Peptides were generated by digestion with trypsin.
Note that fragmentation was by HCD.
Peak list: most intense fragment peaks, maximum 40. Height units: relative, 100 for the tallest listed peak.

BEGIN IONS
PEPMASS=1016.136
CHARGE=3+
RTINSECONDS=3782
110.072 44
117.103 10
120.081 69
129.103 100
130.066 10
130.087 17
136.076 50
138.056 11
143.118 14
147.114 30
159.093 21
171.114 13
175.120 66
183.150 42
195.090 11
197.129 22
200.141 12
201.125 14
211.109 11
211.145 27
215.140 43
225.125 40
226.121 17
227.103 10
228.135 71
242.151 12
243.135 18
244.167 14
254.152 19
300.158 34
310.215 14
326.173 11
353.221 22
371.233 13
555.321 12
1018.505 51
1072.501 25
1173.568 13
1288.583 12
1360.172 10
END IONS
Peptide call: no confident match
Neutral mass: 3045.386 Da